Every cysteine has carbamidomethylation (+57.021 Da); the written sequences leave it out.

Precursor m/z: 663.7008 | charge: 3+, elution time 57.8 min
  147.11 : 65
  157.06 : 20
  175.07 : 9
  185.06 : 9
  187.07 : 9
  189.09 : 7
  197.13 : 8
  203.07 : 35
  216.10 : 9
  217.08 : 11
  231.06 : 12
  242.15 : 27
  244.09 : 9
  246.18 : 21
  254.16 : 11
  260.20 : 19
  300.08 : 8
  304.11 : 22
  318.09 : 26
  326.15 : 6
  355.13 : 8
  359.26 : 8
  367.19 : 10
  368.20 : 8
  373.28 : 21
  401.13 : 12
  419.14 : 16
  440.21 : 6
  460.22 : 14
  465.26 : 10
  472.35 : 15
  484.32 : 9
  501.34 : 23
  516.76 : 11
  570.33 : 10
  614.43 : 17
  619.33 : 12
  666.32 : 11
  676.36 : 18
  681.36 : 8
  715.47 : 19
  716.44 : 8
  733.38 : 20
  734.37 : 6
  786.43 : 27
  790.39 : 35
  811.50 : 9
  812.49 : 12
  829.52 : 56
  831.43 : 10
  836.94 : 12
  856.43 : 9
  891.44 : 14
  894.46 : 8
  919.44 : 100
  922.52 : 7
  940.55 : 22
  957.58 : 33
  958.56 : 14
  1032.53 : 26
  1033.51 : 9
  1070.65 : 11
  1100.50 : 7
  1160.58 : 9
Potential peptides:
1. RPPGGPGGGGELQNTLQLIK: confident
Modifications: none
Chemical formula: C86H145N27O27
Theoretical neutral mass: 1988.0803 Da
Mass error: +0.1 ppm
Matched intensity: 62%
Bond coverage: 15 of 19
Protein: Olfactomedin-like protein 3 (OLFML3, Q0VCP3)
Position in protein: 224-243
Organism: Bos taurus
Peak annotations:
  147.11 : 65 "y1"
  157.06 : 20 "none"
  175.07 : 9 "none"
  185.06 : 9 "none"
  187.07 : 9 "int GE"
  189.09 : 7 "none"
  197.13 : 8 "none"
  203.07 : 35 "none"
  216.10 : 9 "int NT"
  217.08 : 11 "none"
  231.06 : 12 "none"
  242.15 : 27 "int LQ"
  244.09 : 9 "int GGE"
  246.18 : 21 "none"
  254.16 : 11 "b2"
  260.20 : 19 "y2"
  300.08 : 8 "none"
  304.11 : 22 "none"
  318.09 : 26 "none"
  326.15 : 6 "int PGGGG"
  355.13 : 8 "none"
  359.26 : 8 "none"
  367.19 : 10 "b9²⁺"
  368.20 : 8 "none"
  373.28 : 21 "y3"
  401.13 : 12 "none"
  419.14 : 16 "none"
  440.21 : 6 "none"
  460.22 : 14 "b11²⁺"
  465.26 : 10 "b5"
  472.35 : 15 "none"
  484.32 : 9 "y4-NH3"
  501.34 : 23 "y4"
  516.76 : 11 "b12²⁺"
  570.33 : 10 "none"
  614.43 : 17 "y5"
  619.33 : 12 "b7"
  666.32 : 11 "none"
  676.36 : 18 "b8"
  681.36 : 8 "none"
  715.47 : 19 "y6"
  716.44 : 8 "none"
  733.38 : 20 "b9"
  734.37 : 6 "none"
  786.43 : 27 "none"
  790.39 : 35 "b10"
  811.50 : 9 "y7-H2O"
  812.49 : 12 "y7-NH3"
  829.52 : 56 "y7"
  831.43 : 10 "none"
  836.94 : 12 "none"
  856.43 : 9 "none"
  891.44 : 14 "a11"
  894.46 : 8 "none"
  919.44 : 100 "b11"
  922.52 : 7 "none"
  940.55 : 22 "y8-NH3"
  957.58 : 33 "y8"
  958.56 : 14 "none"
  1032.53 : 26 "b12"
  1033.51 : 9 "none"
  1070.65 : 11 "y9"
  1100.50 : 7 "none"
  1160.58 : 9 "b13"
Probable co-eluting peptide: SDDTPNRPYLDEDLLVK, charge 3, m/z 664.00; its peaks: b2 203.07, y2 246.18, b3 318.09, y3 359.26, b4 419.14, y4 472.35

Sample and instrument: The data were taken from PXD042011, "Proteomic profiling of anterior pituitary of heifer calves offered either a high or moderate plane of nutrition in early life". Taxon: Bos taurus. Protein digestion was performed with trypsin. Spectra from Q Exactive HF, fragmentation method HCD.